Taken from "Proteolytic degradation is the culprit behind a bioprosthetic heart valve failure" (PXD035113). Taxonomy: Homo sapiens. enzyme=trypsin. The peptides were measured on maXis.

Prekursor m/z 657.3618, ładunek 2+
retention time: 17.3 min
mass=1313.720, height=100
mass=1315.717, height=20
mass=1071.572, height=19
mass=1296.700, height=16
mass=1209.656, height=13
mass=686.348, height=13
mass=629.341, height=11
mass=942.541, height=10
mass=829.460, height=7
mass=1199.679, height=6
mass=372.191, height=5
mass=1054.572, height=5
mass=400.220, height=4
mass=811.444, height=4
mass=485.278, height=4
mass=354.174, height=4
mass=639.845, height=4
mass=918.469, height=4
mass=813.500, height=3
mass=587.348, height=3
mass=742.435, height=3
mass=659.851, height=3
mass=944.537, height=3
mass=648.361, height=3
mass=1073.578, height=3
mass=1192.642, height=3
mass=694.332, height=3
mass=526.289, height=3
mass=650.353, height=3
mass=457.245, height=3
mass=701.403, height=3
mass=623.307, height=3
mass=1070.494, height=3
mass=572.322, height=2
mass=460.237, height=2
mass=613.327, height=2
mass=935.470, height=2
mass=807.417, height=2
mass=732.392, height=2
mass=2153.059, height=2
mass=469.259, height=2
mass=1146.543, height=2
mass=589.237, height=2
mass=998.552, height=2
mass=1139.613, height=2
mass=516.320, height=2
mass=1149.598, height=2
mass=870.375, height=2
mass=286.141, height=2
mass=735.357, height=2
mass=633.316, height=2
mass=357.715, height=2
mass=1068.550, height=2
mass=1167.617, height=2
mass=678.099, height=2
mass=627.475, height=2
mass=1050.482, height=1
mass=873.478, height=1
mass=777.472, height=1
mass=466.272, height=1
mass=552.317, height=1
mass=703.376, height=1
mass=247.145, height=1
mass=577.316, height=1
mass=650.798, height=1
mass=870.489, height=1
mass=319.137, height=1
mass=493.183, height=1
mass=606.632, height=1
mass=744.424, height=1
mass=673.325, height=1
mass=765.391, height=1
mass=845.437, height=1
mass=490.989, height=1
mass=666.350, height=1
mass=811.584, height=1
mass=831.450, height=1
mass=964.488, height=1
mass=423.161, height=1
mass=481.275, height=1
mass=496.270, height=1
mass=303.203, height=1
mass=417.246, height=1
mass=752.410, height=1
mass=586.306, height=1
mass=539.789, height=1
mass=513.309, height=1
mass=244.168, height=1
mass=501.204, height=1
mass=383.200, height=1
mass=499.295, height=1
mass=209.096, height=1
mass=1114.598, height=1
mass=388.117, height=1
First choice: NKEIQNAVNGVK, probability 99%
Modified residues: none
Formula: C55H96N18O19
Intensity explained: 48%
Protein's organism: Homo sapiens
Termini: one end was not made by the enzyme
Order taken from the database: none
Peaks accounted for:
303.203,y3
417.246,y4
516.320,y5
587.348,y6
701.403,y7
829.460,y8
942.541,y9
1071.572,y10
1199.679,y11
372.191,b3
485.278,b4
613.327,b5
1068.550,b10
1167.617,b11
400.220,y4-NH3
499.295,y5-NH3
1054.572,y10-NH3
354.174,b3-H2O
1149.598,b11-H2O
648.361,p-H2O^2
1313.720,p